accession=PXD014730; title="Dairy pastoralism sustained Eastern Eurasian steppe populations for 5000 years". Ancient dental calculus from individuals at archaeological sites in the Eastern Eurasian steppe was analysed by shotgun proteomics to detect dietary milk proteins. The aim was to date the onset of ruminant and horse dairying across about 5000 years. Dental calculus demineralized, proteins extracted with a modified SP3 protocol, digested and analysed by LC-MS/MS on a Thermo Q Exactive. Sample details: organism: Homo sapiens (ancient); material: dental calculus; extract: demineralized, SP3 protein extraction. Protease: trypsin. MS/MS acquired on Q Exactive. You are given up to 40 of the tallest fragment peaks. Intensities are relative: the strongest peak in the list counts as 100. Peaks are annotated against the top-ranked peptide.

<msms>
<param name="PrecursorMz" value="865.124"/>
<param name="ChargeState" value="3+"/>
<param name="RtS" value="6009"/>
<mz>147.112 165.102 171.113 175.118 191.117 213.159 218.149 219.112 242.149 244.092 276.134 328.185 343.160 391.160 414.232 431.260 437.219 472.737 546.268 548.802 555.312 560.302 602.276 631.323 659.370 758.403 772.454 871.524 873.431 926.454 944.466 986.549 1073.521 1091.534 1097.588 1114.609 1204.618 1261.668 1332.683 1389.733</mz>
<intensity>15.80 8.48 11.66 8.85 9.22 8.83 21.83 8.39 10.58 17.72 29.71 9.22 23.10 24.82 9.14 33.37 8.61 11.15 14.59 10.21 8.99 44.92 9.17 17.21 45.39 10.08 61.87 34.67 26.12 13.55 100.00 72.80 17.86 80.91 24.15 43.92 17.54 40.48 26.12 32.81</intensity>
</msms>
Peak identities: 147.112 [y(1)], 218.149 [y(2)], 431.260 [y(4)], 560.302 [y(5)], 659.370 [y(6)], 772.454 [y(7)], 871.524 [y(8)], 986.549 [y(9)], 1114.609 [y(10)], 1261.668 [y(11)], 1389.733 [y(13)], 242.149 [b(3)], 758.403 [b(8)], 873.431 [b(9)], 437.219 [b(9) 2+], 944.466 [b(10)], 472.737 [b(10) 2+], 1091.534 [b(11)], 546.268 [b(11) 2+], 1204.618 [b(12)], 631.323 [b(13) 2+], 1332.683 [b(14)], 414.232 [y(4)-NH3], 1097.588 [y(10)-NH3], 548.802 [y(10)-H2O 2+], 555.312 [b(6)-NH3], 926.454 [b(10)-H2O], 1073.521 [b(11)-H2O], 171.113 [int. GL], 191.117 [int. AF-CO], 213.159 [int. VL], 219.112 [int. AF], 244.092 [int. QD], 276.134 [int. FQ], 328.185 [int. DVL], 343.160 [int. QDV], 391.160 [int. FQD]
Potential peptides:
- AGLTKTDADAFLGAFQDVLVENVAK [99%]
Calculated mass: 2592.3435 Da; Observed mass: 2592.350 Da; Residues whose order the peaks leave open: A1-L3, T4-A8, N22-V23